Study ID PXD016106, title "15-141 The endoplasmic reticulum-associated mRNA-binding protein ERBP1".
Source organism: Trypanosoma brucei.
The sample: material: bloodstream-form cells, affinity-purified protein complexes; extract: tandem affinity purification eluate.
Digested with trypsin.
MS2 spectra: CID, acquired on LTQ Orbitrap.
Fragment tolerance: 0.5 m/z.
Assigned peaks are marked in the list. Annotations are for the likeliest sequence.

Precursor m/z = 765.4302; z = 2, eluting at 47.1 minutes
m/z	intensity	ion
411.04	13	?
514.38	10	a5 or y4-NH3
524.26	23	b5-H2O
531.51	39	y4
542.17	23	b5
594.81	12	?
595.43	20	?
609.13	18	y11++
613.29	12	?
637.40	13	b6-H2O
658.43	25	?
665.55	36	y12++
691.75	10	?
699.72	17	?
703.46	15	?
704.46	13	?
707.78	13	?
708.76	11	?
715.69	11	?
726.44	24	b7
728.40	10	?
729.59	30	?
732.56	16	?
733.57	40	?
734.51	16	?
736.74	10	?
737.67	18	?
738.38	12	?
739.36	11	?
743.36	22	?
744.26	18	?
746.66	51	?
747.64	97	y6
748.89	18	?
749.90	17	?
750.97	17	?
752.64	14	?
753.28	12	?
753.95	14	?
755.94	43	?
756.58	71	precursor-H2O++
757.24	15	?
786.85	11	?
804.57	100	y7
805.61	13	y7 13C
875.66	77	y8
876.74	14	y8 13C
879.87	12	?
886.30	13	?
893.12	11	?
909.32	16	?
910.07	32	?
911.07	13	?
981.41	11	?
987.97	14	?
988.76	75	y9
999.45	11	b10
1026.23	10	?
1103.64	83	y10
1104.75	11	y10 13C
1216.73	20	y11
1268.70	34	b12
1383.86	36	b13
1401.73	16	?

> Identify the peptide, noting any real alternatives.
LSLIDLAGSERLDK
Estimated confidence: firm

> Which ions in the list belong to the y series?
y4, y6, y7, y8, y9, y10, y11 and y12.

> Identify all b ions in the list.
b5, b7, b10, b12 and b13.